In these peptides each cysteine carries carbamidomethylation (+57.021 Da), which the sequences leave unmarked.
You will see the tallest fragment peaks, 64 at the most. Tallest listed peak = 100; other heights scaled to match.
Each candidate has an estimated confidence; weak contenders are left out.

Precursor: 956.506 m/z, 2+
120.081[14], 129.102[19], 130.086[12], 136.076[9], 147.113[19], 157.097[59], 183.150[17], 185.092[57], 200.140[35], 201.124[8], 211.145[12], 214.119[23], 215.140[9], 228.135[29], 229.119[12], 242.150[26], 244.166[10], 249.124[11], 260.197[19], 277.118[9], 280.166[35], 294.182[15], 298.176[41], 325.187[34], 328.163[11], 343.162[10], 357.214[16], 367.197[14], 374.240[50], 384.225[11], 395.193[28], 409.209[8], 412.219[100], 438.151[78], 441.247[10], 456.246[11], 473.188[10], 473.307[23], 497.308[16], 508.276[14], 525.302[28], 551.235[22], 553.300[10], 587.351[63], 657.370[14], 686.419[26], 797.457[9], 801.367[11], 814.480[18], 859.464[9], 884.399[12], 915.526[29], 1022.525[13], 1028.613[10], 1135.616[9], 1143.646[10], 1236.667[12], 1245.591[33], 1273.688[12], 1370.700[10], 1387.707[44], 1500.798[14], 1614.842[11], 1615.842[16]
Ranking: {"SPINIDEDLTQVNVNLK": 0.99}
Mods: none | Formula: C82H138N22O30 | Intensity explained: 76% | Bond coverage: 14 of 16 | Organism: Homo sapiens | Precursor neutral mass: 1910.997 Da | Residues the ladder does not order: S1-P2, D6-E7
Annotation:
120.081[14] "unknown", 129.102[19] "y1-H2O", 130.086[12] "y1-NH3", 136.076[9] "unknown", 147.113[19] "y1", 157.097[59] "a2", 183.150[17] "int PI-CO", 185.092[57] "b2", 200.140[35] "int IN-CO", 201.124[8] "int ID-CO", 211.145[12] "int PI", 214.119[23] "int VN", 215.140[9] "int LT", 228.135[29] "int IN", 229.119[12] "int ID", 242.150[26] "unknown", 244.166[10] "unknown", 249.124[11] "unknown", 260.197[19] "y2", 277.118[9] "unknown", 280.166[35] "b3-H2O", 294.182[15] "unknown", 298.176[41] "b3", 325.187[34] "int PIN", 328.163[11] "int NVN", 343.162[10] "int NID", 357.214[16] "y3-NH3", 367.197[14] "unknown", 374.240[50] "y3", 384.225[11] "a4", 395.193[28] "b4-NH3", 409.209[8] "unknown", 412.219[100] "b4", 438.151[78] "unknown", 441.247[10] "int QVNV", 456.246[11] "int INID", 473.188[10] "int IDED", 473.307[23] "y4", 497.308[16] "a5", 508.276[14] "b5-NH3", 525.302[28] "b5", 551.235[22] "unknown", 553.300[10] "int PINID", 587.351[63] "y5", 657.370[14] "unknown", 686.419[26] "y6", 797.457[9] "y7-NH3", 801.367[11] "unknown", 814.480[18] "y7", 859.464[9] "unknown", 884.399[12] "b8", 915.526[29] "y8", 1022.525[13] "unknown", 1028.613[10] "y9", 1135.616[9] "unknown", 1143.646[10] "y10", 1236.667[12] "unknown", 1245.591[33] "unknown", 1273.688[12] "unknown", 1370.700[10] "unknown", 1387.707[44] "y12", 1500.798[14] "y13", 1614.842[11] "y14", 1615.842[16] "y14 isotope"

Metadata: Organism: Homo sapiens. Fragmentation was done with HCD.